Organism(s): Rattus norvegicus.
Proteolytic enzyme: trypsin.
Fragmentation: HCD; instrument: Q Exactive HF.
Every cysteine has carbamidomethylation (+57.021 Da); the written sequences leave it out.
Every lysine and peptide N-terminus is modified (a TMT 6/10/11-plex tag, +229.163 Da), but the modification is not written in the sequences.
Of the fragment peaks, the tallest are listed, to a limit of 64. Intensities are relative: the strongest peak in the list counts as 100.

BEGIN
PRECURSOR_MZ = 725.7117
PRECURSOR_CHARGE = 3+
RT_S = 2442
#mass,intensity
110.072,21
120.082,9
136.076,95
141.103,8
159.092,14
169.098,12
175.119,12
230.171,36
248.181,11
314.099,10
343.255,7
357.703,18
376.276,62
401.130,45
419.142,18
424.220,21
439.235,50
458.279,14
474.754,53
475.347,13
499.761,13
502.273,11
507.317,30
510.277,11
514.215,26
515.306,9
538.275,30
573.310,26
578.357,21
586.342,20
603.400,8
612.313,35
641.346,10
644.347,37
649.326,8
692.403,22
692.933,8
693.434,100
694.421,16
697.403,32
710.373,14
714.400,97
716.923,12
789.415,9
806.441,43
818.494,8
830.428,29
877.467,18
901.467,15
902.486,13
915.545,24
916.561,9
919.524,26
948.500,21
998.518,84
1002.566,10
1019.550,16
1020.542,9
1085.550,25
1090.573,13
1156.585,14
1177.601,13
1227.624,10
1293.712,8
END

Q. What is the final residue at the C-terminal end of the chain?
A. Residue: arginine (R).

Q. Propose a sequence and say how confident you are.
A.
1. DLGAQYAAASPAWAAAQQR, 98%

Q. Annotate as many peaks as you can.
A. 175.119 (y1) | 502.273 (y4) | 573.310 (y5) | 644.347 (y6) | 830.428 (y7) | 901.467 (y8) | 998.518 (y9) | 499.761 (y9^2) | 1085.550 (y10) | 1156.585 (y11) | 1227.624 (y12) | 458.279 (b2) | 515.306 (b3) | 586.342 (b4) | 714.400 (b5) | 877.467 (b6) | 948.500 (b7) | 1090.573 (b9) | 1177.601 (b10) | 136.076 (immonium Y) | 159.092 (immonium W) | 230.171 (tag ion)

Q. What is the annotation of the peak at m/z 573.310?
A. The identity of the m/z 573.310 peak is y5: the last 5 residues (AAQQR), charge 1+.

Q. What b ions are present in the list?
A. b2, b3, b4, b5, b6, b7, b9 and b10.